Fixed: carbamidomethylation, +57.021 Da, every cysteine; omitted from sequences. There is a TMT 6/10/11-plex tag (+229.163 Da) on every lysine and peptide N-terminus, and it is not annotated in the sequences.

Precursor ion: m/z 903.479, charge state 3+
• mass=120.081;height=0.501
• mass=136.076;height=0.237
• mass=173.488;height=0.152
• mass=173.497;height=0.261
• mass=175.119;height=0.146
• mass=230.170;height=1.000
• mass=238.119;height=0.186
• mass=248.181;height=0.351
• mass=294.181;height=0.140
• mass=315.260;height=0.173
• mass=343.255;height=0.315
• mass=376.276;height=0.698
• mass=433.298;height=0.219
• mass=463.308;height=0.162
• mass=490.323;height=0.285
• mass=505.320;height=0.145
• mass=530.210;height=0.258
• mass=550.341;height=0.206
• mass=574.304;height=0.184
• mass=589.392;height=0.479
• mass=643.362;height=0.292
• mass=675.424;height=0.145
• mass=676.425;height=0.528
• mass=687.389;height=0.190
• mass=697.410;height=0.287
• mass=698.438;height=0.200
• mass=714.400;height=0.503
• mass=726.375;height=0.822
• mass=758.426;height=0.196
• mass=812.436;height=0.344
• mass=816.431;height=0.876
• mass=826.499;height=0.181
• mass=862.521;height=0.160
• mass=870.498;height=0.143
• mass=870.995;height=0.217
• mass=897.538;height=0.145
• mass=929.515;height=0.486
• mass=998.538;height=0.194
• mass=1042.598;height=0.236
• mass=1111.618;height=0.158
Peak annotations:
376.276,y1 +K
463.308,y2 +S
550.341,y3 +S
697.410,y4 +F
574.304,b3 +NET
687.389,b4 +L
816.431,b5 +E
929.515,b6 +L
1042.598,b7 +L
1111.618,b8-H2O
294.181,int(PPV)
120.081,Imm-F
230.170,intact tag
Possible sequences: {"NETLELLSEPPVCSVNFSSK": 0.90}
Molecular formula: C113[13C]8H196N26[15N]2O39S
Share of listed intensity explained: 41%
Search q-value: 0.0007
Neutral mass: 2707.415 Da
Residues the ladder does not order: N1-T3, S8-N16

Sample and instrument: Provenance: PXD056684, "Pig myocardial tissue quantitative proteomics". The sample was taken from Sus scrofa domesticus. Conditions of this sample: strain: Large White; material: myocardial tissue. Digestion was done with trypsin. Spectra were acquired by HCD fragmentation; the instrument was Orbitrap Fusion.